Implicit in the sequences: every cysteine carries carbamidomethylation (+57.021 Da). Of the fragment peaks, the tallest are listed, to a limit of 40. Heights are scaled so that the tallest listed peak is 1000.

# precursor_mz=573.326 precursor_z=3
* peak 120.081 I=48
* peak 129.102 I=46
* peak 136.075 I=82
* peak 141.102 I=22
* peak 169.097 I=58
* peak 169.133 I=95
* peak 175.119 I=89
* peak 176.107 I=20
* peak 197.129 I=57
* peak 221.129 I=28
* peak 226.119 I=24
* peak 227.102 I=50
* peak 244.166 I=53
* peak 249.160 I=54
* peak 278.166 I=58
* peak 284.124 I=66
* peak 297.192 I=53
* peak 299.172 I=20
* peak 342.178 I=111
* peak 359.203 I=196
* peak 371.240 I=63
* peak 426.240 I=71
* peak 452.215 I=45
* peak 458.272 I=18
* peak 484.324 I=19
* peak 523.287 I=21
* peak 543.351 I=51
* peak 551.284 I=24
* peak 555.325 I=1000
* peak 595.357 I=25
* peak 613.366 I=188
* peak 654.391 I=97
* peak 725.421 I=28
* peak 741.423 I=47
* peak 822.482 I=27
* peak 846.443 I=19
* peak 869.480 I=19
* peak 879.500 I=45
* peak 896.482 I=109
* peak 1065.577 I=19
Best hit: KAAATGLPEGPAVPVPSR
Confidence: confident
PTMs: none
Calculated monoisotopic mass: 1716.9523 Da
Explained intensity: 77%
Bond coverage: 8 of 17
Organism: Homo sapiens
Fragment assignments: 141.10 is int PA-CO, 169.10 is int PA, 169.13 is int VP-CO, 175.12 is y1, 197.13 is int VP, 221.13 is y4-NH3++, 226.12 is int GPA, 227.10 is int PE, 278.17 is y5++, 284.12 is int PEG, 342.18 is y3-NH3, 359.20 is y3, 452.22 is int PEGPA, 458.27 is y4, 551.28 is int PEGPAV, 555.33 is y5, 595.36 is b7-H2O, 613.37 is b7, 654.39 is y6, 822.48 is y8, 879.50 is y9, 896.48 is b10

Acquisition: Species of origin: Homo sapiens. Protease: trypsin. Fragmentation was done with HCD.